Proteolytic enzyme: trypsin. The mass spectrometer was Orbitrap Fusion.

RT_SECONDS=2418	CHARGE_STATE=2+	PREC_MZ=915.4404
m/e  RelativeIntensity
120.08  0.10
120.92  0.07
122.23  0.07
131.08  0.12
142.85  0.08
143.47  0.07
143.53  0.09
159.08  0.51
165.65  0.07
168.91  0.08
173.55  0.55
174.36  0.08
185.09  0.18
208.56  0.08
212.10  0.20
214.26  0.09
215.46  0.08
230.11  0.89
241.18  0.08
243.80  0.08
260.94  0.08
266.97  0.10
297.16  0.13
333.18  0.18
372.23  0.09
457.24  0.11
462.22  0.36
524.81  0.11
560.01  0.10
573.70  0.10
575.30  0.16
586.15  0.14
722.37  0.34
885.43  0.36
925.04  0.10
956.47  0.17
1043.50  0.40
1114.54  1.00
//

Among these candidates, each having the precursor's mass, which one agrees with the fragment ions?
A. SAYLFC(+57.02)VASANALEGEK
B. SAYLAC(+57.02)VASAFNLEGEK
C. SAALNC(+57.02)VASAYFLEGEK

C. Matched b and y ions: 4 for A, 4 for B and 11 for C.

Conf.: 0.99
Peak labels: 333.18 y_3; 462.22 y_4; 575.30 y_5; 722.37 y_6; 885.43 y_7; 956.47 y_8; 1043.50 y_9; 1114.54 y_10; 159.08 b_2; 230.11 b_3; 457.24 b_5; 212.10 b_3-18; 131.08 a_2; 120.08 Imm-F